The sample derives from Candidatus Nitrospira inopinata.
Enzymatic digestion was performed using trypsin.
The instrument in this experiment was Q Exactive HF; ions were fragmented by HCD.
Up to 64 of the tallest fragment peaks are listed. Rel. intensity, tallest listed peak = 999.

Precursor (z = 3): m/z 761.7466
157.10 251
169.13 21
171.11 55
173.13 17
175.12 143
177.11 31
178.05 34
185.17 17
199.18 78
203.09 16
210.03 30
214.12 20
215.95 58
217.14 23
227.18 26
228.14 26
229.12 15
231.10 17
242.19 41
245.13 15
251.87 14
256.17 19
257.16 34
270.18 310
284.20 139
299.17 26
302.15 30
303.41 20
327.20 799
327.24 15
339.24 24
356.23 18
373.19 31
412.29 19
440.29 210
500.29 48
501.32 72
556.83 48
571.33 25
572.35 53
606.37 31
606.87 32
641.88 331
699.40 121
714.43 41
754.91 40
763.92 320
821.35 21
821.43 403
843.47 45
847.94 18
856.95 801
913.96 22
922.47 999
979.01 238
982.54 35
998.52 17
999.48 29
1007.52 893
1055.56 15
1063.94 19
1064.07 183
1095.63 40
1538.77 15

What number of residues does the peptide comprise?
The peptide is 22 residues long.

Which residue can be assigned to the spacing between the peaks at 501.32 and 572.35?
A residue mass of 71.04, that of alanine (A), matches the observed gap of 71.03.

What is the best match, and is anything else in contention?
(carb)-LIGLMADEDAVIREAAAGAVVR - fairly high, 90%

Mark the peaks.
922.47 y18++, 1007.52 y20++, 856.95 y17++, 327.20 b3, 821.43 y16++, 641.88 y13++, 763.92 y15++, 270.18 b2, 157.10 b1, 979.01 y19++, 440.29 b4, 1064.07 y21++, 175.12 y1, 284.20 int(IGL), 699.40 y14++, 501.32 y5, 171.11 int(IG), 572.35 y6, 500.29 y10++, 556.83 y11++, 843.47 y9, 714.43 y8, 242.19 a2, 1095.63 y11-NH3, 754.91 y15-H2O++, 982.54 y10-NH3, 257.16 y2-NH3, 606.87 y12++ isotope, 606.37 y12++, 373.19 int(GLMA), 302.15 int(GLM), 228.14 int(GAV), 299.17 int(AGAV), 571.33 b5, 217.14 int(LM-CO), 913.96 y18-NH3++, 214.12 int(AAA), 412.29 a4, 356.23 y3-NH3, 847.94 y17-H2O++, 998.52 y20-H2O++, 203.09 int(MA), 245.13 int(LM), 1055.56 y21-NH3++

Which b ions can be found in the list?
b1, b2, b3, b4 and b5.

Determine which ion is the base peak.
m/z 922.47 corresponds to y18++, i.e. the last 18 residues (MADEDAVIREAAAGAVVR), charge 2+.